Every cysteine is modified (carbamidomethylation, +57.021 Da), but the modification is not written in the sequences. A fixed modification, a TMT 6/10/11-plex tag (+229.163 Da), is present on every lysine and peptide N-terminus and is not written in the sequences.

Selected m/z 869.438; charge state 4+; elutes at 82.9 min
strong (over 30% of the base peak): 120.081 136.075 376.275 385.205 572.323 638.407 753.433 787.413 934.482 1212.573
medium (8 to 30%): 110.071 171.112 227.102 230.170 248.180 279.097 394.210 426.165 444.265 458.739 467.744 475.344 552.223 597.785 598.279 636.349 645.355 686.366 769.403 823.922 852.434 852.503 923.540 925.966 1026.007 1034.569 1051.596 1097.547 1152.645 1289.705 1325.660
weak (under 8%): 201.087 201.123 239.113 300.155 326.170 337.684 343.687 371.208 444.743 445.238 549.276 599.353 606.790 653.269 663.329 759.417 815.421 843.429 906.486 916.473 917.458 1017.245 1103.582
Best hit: DVQNTFYDIVAEFGPMEHTQAVDYVK (confidence 0.99)
Elemental formula: C152[13C]8H238N34[15N]2O48S
Bond coverage: 21 of 25
Precursor neutral mass: 3473.723 Da
Assigned peaks: [(376.275, "y1"), (475.344, "y2"), (638.407, "y3"), (753.433, "y4"), (852.503, "y5"), (923.540, "y6"), (1051.596, "y7"), (1152.645, "y8"), (1289.705, "y9"), (645.355, "y9²⁺"), (823.922, "y12²⁺"), (852.434, "y13²⁺"), (925.966, "y14²⁺"), (1026.007, "y16²⁺"), (444.265, "b2"), (572.323, "b3"), (686.366, "b4"), (787.413, "b5"), (934.482, "b6"), (1097.547, "b7"), (1212.573, "b8"), (1325.660, "b9"), (1034.569, "y7-NH3"), (636.349, "y9-H2O²⁺"), (843.429, "y13-H2O²⁺"), (769.403, "b5-H2O"), (916.473, "b6-H2O"), (917.458, "b6-NH3"), (759.417, "a5"), (906.486, "a6"), (171.112, "int VA"), (201.087, "int AE"), (239.113, "int HT"), (279.097, "int YD"), (300.155, "int VAE"), (426.165, "int FYD"), (110.071, "Imm-H"), (120.081, "Imm-F"), (136.075, "Imm-Y"), (230.170, "tag ion")]

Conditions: Taxonomy: Mus musculus. Recorded for this sample: strain: C57BL/6N; sex: male and female mixed in TMT set. Digestion was done with trypsin. These are HCD spectra acquired on Orbitrap Exploris 240.